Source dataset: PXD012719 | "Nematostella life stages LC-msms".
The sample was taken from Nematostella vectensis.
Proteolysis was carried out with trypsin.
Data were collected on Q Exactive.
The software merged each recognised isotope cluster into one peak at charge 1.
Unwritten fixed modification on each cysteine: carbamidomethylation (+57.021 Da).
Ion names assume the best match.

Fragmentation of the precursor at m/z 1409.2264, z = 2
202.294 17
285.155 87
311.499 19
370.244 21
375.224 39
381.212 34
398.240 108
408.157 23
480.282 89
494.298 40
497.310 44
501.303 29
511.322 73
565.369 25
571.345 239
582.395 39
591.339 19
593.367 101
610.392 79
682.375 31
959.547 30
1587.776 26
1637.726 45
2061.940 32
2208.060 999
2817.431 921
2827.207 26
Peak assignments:
375.224,y(3)
571.345,y(5)
959.547,y(8)
2208.060,y(18)
285.155,b(3)
398.240,b(4)
511.322,b(5)
610.392,b(6)
682.375,y(6)-NH3
381.212,b(4)-NH3
494.298,b(5)-NH3
593.367,b(6)-NH3
370.244,a(4)
582.395,a(6)
2817.431,precursor
Peptide: IGNLLVPNDNYCKLEDFIQPVLDK, 90%
Molecular formula: C127H201N31O39S | Precursor error: -1.3 ppm | Matched intensity: 88% | Backbone bonds with an ion: 7 of 23 | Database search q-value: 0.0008 | Neutral mass: 2816.438 Da | Residues whose order the peaks leave open: I1-N3, P7-D16, F17-Q19, P20-V21, L22-K24